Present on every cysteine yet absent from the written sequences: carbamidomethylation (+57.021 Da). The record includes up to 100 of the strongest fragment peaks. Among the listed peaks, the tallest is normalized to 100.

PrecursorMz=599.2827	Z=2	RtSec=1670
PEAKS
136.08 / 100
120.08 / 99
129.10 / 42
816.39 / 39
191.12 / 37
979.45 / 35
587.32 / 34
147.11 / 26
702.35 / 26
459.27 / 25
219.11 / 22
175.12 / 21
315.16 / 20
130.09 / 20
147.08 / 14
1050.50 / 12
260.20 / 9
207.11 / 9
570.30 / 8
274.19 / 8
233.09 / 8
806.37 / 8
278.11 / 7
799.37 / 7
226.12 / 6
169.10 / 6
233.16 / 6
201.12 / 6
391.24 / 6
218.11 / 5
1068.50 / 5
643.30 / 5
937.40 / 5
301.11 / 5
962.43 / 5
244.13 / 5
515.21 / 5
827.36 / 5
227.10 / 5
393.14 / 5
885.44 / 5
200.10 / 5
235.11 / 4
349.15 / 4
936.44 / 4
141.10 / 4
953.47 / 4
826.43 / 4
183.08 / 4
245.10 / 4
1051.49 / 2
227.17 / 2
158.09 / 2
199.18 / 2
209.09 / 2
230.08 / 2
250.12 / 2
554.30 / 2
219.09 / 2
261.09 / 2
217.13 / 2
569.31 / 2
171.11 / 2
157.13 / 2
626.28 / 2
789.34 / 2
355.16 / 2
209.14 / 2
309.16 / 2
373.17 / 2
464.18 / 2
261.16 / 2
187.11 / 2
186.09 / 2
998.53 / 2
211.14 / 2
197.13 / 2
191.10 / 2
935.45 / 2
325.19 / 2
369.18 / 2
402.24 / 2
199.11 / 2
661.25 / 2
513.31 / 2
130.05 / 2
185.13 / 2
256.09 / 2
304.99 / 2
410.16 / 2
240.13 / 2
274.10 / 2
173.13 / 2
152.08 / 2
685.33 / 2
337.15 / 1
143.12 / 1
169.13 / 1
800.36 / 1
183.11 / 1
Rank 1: FAYNDQGQVR
Conf.: very strong
Molecular formula: C52H76N16O17; Calculated monoisotopic mass: 1196.5574 Da; Share of listed intensity explained: 61%; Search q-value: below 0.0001; Protein's organism: Mus musculus; Measured neutral mass: 1196.551 Da; Residues whose order the peaks leave open: none
Assignments: 175.12 y1 | 274.19 y2 | 402.24 y3 | 459.27 y4 | 587.32 y5 | 702.35 y6 | 816.39 y7 | 979.45 y8 | 1050.50 y9 | 219.11 b2 | 158.09 y1-NH3 | 570.30 y5-NH3 | 685.33 y6-NH3 | 799.37 y7-NH3 | 962.43 y8-NH3 | 191.12 a2 | 186.09 int(QG) | 207.11 int(AY-CO) | 230.08 int(ND) | 235.11 int(AY) | 250.12 int(YN-CO) | 278.11 int(YN) | 301.11 int(DQG) | 349.15 int(AYN) | 393.14 int(YND) | 464.18 int(AYND) | 120.08 imm(F) | 136.08 imm(Y)
Probable second peptide in the scan: KDVDNAYMIK [z=2] - 147.11 y1 | 244.13 b2 | 260.20 y2 | 391.24 y3 | 554.30 y4 | 643.30 b6 | 806.37 b7 | 937.40 b8 | 953.47 y8 | 1068.50 y9

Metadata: In terms of species, the sample is from Mus musculus. Recorded for this sample: material: male germ cells; fraction: fraction 1. Peptides were generated by digestion with trypsin. Setup: Q Exactive HF, HCD.